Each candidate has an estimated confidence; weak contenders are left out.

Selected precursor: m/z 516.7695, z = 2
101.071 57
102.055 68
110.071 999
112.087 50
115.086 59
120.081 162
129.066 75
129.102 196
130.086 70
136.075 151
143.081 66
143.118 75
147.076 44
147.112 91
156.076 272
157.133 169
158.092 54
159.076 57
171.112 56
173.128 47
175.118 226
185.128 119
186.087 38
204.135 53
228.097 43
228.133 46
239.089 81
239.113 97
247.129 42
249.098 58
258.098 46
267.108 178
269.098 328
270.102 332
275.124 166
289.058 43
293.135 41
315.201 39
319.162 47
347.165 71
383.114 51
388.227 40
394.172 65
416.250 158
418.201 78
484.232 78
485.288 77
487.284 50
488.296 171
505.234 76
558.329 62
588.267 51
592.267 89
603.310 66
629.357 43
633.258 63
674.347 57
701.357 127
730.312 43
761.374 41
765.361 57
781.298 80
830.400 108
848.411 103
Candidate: LASSAGQVDGK (0.90)
Formula: C42H73N13O17
Mass error: -0.3 ppm
Share of listed intensity explained: 17%
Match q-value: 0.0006
Measured neutral mass: 1031.524 Da
Peak labels:
101.07,imm(Q)
129.10,y1-H2O
130.09,y1-NH3
147.11,y1
157.13,a2
185.13,b2
204.14,y2
319.16,y3
603.31,y6
674.35,y7
761.37,y8
830.40,y9-H2O
848.41,y9

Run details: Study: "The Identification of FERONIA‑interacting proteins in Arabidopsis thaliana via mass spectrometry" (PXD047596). The sample comes from Arabidopsis thaliana. Proteolysis: trypsin. Spectra were acquired by HCD fragmentation; the instrument was Q Exactive HF-X.